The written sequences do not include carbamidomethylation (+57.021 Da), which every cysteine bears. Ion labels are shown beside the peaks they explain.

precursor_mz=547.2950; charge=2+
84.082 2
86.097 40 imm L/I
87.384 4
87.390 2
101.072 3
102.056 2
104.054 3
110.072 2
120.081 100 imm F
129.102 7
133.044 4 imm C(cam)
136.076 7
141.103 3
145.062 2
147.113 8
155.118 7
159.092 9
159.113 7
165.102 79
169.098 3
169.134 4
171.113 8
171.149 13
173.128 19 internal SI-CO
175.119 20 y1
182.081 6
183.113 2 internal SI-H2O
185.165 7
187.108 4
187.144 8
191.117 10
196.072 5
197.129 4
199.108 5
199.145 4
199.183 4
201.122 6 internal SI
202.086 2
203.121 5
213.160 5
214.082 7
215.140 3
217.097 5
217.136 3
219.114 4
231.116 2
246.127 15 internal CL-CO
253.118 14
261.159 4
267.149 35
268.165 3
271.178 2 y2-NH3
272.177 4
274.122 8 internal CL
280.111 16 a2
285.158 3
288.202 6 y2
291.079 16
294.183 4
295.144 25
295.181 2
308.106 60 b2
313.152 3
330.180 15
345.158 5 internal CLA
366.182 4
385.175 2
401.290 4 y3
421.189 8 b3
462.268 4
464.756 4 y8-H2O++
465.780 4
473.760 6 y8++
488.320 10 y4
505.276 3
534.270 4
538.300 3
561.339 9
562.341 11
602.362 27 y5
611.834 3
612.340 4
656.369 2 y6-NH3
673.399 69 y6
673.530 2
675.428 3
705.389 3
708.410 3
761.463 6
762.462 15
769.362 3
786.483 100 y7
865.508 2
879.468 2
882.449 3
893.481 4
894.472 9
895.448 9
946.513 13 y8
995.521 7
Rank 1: FCLANSIIR - 99%
Modified residues: only the fixed ones
Elemental formula: C48H80N14O13S
Calculated monoisotopic mass: 1092.5750 Da
Share of listed intensity explained: 52%
Bond coverage: 8 of 8
Measured neutral mass: 1092.575 Da
Residues the ladder does not order: none

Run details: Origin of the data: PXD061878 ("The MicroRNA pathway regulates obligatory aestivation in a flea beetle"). Source organism: Psylliodes chrysocephalus. Recorded for this sample: material: whole body, adult females (pool of 4). Digestion of the proteins employed trypsin. Fragmentation: HCD; instrument: Q Exactive.